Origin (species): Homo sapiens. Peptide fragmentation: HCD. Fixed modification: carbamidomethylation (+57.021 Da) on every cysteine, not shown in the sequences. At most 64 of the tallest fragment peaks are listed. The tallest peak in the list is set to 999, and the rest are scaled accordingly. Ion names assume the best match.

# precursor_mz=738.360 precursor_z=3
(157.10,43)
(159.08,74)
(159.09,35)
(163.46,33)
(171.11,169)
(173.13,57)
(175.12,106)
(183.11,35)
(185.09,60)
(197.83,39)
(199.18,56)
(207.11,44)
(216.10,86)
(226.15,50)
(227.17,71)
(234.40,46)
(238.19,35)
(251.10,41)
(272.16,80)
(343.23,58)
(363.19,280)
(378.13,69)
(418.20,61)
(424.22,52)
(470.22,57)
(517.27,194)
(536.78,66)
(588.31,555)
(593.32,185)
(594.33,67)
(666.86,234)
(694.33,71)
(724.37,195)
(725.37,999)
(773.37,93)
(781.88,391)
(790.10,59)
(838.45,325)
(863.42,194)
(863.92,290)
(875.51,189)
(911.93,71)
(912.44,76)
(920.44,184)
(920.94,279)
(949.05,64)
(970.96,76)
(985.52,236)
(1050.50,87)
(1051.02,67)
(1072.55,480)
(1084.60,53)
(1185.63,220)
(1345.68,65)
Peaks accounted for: int(GT) 159.08, b2 171.11, y1 175.12, int(TN) 216.10, b3 272.16, y6++ 363.19, int(DDF) 378.13, y3 418.20, b5-NH3 470.22, y4 517.27, y9++ 536.78, y5 588.31, y10++ 593.32, y11++ 666.86, y12++ 724.37, y6 725.37, y13-NH3++ 773.37, y13++ 781.88, y7 838.45, y14++ 863.42, y14++ isotope 863.92, y15-NH3++ 911.93, y15++ 920.44, y15++ isotope 920.94, y16++ 970.96, y8 985.52, y9 1072.55, y10 1185.63
Shortlist:
1. LGTTNYDDFLSFIHAVQDR selected as M+1 (prob. 90%)
Mods: none; Formula: C99H146N26O32; Monoisotopic mass: 2211.0596 Da; Intensity explained: 80%; Bonds covered: 16 of 18; From protein: Stonin-2 (STON2, Q8WXE9); Protein's organism: Homo sapiens; Neutral mass: 2212.058 Da (M+1 peak)